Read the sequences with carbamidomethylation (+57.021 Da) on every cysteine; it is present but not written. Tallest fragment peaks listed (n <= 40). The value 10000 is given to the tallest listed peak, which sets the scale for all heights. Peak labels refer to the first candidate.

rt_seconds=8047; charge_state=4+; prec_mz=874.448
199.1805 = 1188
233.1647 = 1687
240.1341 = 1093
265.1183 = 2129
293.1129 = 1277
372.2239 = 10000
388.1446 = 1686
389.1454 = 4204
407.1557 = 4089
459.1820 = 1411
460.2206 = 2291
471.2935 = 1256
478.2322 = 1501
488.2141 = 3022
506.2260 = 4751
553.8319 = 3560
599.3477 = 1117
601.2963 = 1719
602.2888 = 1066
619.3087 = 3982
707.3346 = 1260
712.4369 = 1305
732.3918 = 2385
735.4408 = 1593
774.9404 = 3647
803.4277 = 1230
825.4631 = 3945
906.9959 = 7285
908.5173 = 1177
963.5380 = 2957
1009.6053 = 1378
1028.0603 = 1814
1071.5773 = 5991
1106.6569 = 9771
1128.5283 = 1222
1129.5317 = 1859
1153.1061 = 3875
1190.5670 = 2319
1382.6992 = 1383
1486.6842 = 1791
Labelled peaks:
265.1183  a2
293.1129  b2
372.2239  y4
388.1446  int. ASDN
389.1454  b3-18
407.1557  b3
471.2935  y5
478.2322  a4
488.2141  b4-18
506.2260  b4
553.8319  y11^2
599.3477  y6
601.2963  b5-18
619.3087  b5
712.4369  y7
732.3918  b6
774.9404  y15^2
803.4277  b7
825.4631  y16^2
906.9959  y17^2
963.5380  y18^2
1009.6053  y10
1028.0603  y19^2
1071.5773  y20^2
1106.6569  y11
1153.1061  y21^2
1190.5670  b11
Top candidate: EYNVIIASDNAYSEIYTGQEKPPSILQVPGAK
Certainty: 99%
Molecular formula: C157H244N38O52
Bond coverage: 19 of 31
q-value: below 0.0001
Taxon: Aquifex aeolicus
Neutral mass: 3493.763 Da

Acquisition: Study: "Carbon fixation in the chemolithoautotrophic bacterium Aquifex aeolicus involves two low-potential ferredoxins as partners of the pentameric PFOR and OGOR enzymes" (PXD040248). The specimen is from Aquifex aeolicus. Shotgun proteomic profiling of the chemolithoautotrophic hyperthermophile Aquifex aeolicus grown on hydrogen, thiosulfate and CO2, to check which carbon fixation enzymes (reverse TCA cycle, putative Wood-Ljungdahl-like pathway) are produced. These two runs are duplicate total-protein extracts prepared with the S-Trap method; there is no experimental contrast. For digestion, trypsin was used. Setup: Q Exactive, HCD.